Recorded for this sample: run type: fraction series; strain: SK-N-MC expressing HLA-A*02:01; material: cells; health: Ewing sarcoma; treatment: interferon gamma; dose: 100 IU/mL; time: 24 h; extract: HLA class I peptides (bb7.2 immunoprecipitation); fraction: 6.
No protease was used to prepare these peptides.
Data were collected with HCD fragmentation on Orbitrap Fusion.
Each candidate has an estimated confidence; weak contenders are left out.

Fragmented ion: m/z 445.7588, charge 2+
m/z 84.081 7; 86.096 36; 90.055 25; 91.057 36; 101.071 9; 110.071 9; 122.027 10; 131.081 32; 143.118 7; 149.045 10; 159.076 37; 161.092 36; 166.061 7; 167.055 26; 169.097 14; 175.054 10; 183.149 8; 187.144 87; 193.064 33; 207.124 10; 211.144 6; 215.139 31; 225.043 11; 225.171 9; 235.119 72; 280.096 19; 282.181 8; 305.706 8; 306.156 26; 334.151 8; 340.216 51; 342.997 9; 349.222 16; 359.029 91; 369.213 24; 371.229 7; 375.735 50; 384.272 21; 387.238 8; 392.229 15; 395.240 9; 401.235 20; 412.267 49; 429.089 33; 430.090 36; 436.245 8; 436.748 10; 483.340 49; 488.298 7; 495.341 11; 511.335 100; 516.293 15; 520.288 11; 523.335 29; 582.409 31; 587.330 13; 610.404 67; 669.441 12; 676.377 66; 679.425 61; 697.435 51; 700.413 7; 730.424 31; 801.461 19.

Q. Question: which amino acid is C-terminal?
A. Residue: alanine (A).

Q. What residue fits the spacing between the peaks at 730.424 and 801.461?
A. Subtraction gives 71.037, which matches the residue mass of alanine (A) (71.037).

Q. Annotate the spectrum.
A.
Imm-L/I 86.096
y(1) 90.055
Imm-H 110.071
y(2) 161.092
a(2) 187.144
b(2) 215.139
internal-APL 282.181
internal-PHA 306.156
y(4) 371.229
b(8)-H2O(2+) 392.229
b(8)(2+) 401.235
internal-PHAPL 516.293
b(5) 520.288
internal-PHAPLA 587.330
y(7) 676.377
b(7) 730.424
b(8) 801.461

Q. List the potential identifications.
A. TLPHAPLAA, firm

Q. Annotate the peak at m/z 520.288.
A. At m/z 520.288: b(5), corresponding to the first 5 residues (TLPHA), charge 1+.